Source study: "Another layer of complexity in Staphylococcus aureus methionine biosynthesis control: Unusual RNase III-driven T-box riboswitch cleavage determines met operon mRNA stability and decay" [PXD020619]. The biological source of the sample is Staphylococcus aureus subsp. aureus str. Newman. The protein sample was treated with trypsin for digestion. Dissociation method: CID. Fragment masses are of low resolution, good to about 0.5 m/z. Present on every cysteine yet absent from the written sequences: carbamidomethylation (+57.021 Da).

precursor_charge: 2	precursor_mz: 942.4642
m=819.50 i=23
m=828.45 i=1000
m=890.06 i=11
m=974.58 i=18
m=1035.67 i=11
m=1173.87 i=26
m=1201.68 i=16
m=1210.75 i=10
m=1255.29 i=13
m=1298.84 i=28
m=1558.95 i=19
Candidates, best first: {"DLPPMEQVFDTLDLDK[Label:13C(6)15N(2)]": 0.85}
Mods: a heavy SILAC label on K16 | Chemical formula: C77[13C]6H130N16[15N]2O29S | Calculated mass: 1882.9114 Da | Error: +1.3 ppm | Share of listed intensity explained: 87% | Bond coverage: 1 of 15 | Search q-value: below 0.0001 | From protein: NERD domain-containing protein (NWMN_1679, A0A0H3K8W5) | Protein positions: 176-191 | Taxon: Staphylococcus aureus
Peak annotations: {"819.50": "y_14-H2O++", "828.45": "y_14++"}